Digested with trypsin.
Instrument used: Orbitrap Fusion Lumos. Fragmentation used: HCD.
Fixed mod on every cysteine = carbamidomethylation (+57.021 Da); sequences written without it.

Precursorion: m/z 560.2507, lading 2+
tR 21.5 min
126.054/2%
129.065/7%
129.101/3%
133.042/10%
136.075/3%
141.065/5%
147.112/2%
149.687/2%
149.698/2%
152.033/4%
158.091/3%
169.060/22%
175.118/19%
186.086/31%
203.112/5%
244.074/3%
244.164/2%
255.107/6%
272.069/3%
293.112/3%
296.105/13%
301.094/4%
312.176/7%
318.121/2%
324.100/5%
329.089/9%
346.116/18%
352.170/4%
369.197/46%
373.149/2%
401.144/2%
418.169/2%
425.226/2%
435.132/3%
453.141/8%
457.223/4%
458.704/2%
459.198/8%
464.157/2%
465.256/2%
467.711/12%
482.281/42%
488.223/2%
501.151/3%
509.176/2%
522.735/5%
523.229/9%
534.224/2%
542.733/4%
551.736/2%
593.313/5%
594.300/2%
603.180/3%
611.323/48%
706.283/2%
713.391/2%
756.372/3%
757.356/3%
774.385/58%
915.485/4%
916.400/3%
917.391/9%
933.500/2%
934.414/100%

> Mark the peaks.
175.118	y1
312.176	y2
369.197	y3
482.281	y4
611.323	y5
774.385	y6
934.414	y7
467.711	y7 2+
186.086	b2
346.116	b3
509.176	b4
352.170	y3-NH3
465.256	y4-NH3
593.313	y5-H2O
594.300	y5-NH3
756.372	y6-H2O
757.356	y6-NH3
916.400	y7-H2O
917.391	y7-NH3
458.704	y7-H2O 2+
459.198	y7-NH3 2+
522.735	y8-H2O 2+
523.229	y8-NH3 2+
169.060	b2-NH3
329.089	b3-NH3
158.091	a2
318.121	a3
551.736	parent-NH3 2+
293.112	int(YE)
296.105	int(CY-CO)
324.100	int(CY)
435.132	int(CYE-H2O)
453.141	int(CYE)
133.042	imm C(cam)
136.075	imm Y

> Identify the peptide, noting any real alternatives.
  GQCYEIGHR (prob. 0.99)

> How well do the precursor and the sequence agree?
Expected m/z 560.2536; deviation -5.2 ppm.

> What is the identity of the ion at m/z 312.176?
Assignment for m/z 312.176: y2, i.e. the last 2 residues (HR), charge 1+.

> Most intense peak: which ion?
That's y7 at m/z 934.414, in other words the last 7 residues (CYEIGHR), charge 1+.

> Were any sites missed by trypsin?
None.